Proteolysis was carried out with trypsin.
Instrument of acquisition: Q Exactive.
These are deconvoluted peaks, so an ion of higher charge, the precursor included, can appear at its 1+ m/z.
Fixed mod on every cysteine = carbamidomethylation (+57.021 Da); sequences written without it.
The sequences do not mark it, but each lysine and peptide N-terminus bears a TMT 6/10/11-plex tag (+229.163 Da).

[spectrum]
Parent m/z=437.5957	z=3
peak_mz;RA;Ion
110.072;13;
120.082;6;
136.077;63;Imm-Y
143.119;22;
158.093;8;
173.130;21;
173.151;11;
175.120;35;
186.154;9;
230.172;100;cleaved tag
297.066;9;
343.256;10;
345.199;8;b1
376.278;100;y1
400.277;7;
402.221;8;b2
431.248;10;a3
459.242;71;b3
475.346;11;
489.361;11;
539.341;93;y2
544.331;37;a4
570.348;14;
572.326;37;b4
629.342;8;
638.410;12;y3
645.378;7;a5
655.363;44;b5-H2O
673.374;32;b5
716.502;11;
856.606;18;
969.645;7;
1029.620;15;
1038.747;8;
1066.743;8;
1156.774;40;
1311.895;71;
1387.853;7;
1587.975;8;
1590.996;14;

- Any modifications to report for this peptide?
  No modifications to list.

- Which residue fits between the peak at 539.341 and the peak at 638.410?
  Delta = 99.069; match: valine (V) (residue mass 99.068).

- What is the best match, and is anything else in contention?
  DGGITVYK, probability 0.99

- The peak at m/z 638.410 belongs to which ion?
  At m/z 638.410: y3, corresponding to the last 3 residues (VYK), charge 1+.

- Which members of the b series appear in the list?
  b1, b2, b3, b4 and b5.